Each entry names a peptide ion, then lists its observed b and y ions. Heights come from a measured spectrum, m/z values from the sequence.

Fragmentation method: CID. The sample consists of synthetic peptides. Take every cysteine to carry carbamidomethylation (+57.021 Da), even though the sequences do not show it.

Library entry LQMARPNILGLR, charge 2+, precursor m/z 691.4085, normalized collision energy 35
242.150 155 b2
288.203 28 y2
343.221 14 y6^2
345.224 59 y3
349.194 5 b6^2
373.190 66 b3
406.216 11 b7^2
444.228 23 b4
458.309 76 y4
462.758 29 b8^2
469.798 40 y8^2
505.317 52 y9^2
519.300 25 b9^2
547.811 63 b10^2
570.837 133 y10^2
571.393 133 y5
600.329 308 b5
604.353 25 b11^2
685.436 26 y6
697.381 8 b6
782.488 999 y7
811.424 63 b7
924.508 130 b8
938.589 12 y8
1009.627 70 y9
1037.592 258 b9
1094.614 164 b10
1140.667 15 y10
1207.698 320 b11
1268.726 1 y11

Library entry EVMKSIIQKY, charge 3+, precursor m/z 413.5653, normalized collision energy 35
182.081 42 y1
219.621 14 y3^2
229.118 13 b2
276.163 330 y4^2
288.147 2 b5^2
310.176 31 y2
332.705 11 y5^2
344.689 5 b6^2
360.159 3 b3
376.221 28 y6^2
438.235 276 y3
440.269 107 y7^2
465.260 11 b8^2
488.254 1 b4
505.789 132 y8^2
529.307 31 b9^2
551.319 999 y4
555.323 3 y9^2
575.286 1 b5
664.403 5 y5
688.370 6 b6
751.435 1 y6
801.454 1 b7
929.512 3 b8

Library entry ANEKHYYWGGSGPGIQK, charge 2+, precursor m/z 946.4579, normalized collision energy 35
275.171 10 y2
315.130 55 b3
372.206 12 y8^2
388.255 13 y3
443.225 45 b4
445.277 17 y4
493.756 1 y10^2
542.330 183 y5
546.749 8 b8^2
575.259 6 b9^2
575.288 6 y11^2
580.284 36 b5
599.351 168 y6
656.820 7 y12^2
675.797 8 b12^2
686.383 81 y7
724.323 9 b13^2
725.349 325 y13^2
743.347 576 b6
743.405 576 y8
752.834 35 b14^2
789.397 346 y14^2
800.426 719 y9
809.376 146 b15^2
853.918 164 y15^2
873.405 467 b16^2
906.410 500 b7
910.939 110 y16^2
986.505 691 y10
1092.490 580 b8
1149.511 999 b9
1149.569 999 y11
1206.533 87 b10
1293.565 159 b11
1312.632 859 y12
1350.586 166 b12
1447.639 4 b13
1449.691 847 y13
1504.660 36 b14
1577.786 11 y14
1617.745 213 b15
1745.803 9 b16

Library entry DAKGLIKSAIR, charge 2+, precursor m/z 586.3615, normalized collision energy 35
175.119 73 y1
187.071 12 b2
243.140 7 b5^2
288.203 53 y2
315.166 44 b3
344.229 25 y6^2
359.240 51 y3
372.188 84 b4
407.245 11 b8^2
429.282 328 y8^2
446.272 296 y4
485.272 246 b5
493.329 999 y9^2
499.306 75 b10^2
528.848 994 y10^2
574.367 519 y5
598.356 162 b6
687.451 579 y6
726.451 90 b7
800.535 221 y7
813.483 21 b8
857.557 949 y8
884.520 40 b9
985.652 28 y9
997.604 105 b10
1056.689 1 y10

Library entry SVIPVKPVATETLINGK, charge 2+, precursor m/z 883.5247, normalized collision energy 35
300.192 24 b3
318.177 51 y3
397.245 24 b4
431.261 46 y4
438.245 32 y8^2
446.287 10 b9^2
473.764 13 y9^2
496.313 52 b5
523.298 24 y10^2
544.345 32 y5
561.332 7 b11^2
571.824 33 y11^2
624.408 87 b6
635.872 151 y12^2
645.393 67 y6
668.398 21 b13^2
685.406 23 y13^2
721.461 17 b7
724.940 82 b14^2
733.932 999 y14^2
774.436 59 y7
781.961 71 b15^2
790.475 303 y15^2
810.472 125 b16^2
820.529 84 b8
891.566 34 b9
946.520 41 y9
992.614 63 b10
1045.589 65 y10
1121.656 49 b11
1142.642 901 y11
1222.704 40 b12
1270.737 100 y12
1335.788 57 b13
1369.805 33 y13
1448.872 74 b14
1466.858 239 y14
1562.915 45 b15
1619.937 47 b16

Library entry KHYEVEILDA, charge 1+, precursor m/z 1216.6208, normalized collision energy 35
429.224 14 b3
431.250 4 y4
558.267 29 b4
560.293 3 y5
657.336 111 b5
659.361 6 y6
786.378 187 b6
788.404 10 y7
899.462 663 b7
951.467 23 y8
1012.546 999 b8
1088.526 250 y9
1127.573 909 b9

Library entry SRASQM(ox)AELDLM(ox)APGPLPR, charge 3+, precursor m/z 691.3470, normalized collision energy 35
241.658 13 y4^2
244.140 12 b2
270.169 6 y5^2
272.172 216 y2
315.178 7 b3
318.695 147 y6^2
339.155 7 b6^2
354.214 66 y7^2
374.674 15 b7^2
385.256 21 y3
402.210 13 b4
427.731 85 y8^2
439.195 49 b8^2
482.309 97 y4
484.273 89 y9^2
495.737 51 b9^2
530.268 25 b5
539.330 122 y5
541.787 54 y10^2
553.251 181 b10^2
598.329 62 y11^2
609.793 306 b11^2
636.383 999 y6
662.850 213 y12^2
677.304 93 b6
683.310 222 b12^2
698.369 3 y13^2
707.420 281 y7
718.829 912 b13^2
748.341 38 b7
767.355 65 b14^2
771.886 8 y14^2
795.866 83 b15^2
835.916 30 y15^2
844.393 49 b16^2
854.455 246 y8
877.383 51 b8
879.432 40 y16^2
900.935 871 b17^2
949.461 39 b18^2
967.539 50 y9
990.467 30 b9
993.001 8 y18^2
1082.566 65 y10
1105.494 63 b10
1195.650 23 y11
1218.578 46 b11
1365.614 24 b12
1436.651 76 b13

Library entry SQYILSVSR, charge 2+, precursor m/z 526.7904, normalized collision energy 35
175.119 16 y1
216.098 333 b2
262.151 83 y2
281.171 1 y5^2
361.219 99 y3
379.161 252 b3
419.245 19 y7^2
448.251 377 y4
483.274 11 y8^2
492.245 242 b4
561.336 503 y5
605.329 202 b5
674.420 406 y6
692.361 55 b6
791.430 31 b7
837.483 999 y7
878.462 14 b8
965.541 1 y8

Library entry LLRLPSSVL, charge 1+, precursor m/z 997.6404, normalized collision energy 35
318.202 1 y3
383.277 244 b3
405.234 5 y4
496.361 135 b4
502.287 177 y5
593.413 10 b5
615.371 75 y6
680.445 26 b6
767.477 107 b7
771.472 109 y7
866.546 347 b8
884.556 999 y8

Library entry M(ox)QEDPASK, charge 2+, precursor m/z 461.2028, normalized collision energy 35
147.113 70 y1
234.145 80 y2
259.134 63 y5^2
276.101 180 b2
305.182 23 y3
402.235 999 y4
405.144 138 b3
517.262 294 y5
520.171 754 b4
617.224 17 b5
646.304 458 y6
688.261 60 b6
774.363 75 y7
775.293 87 b7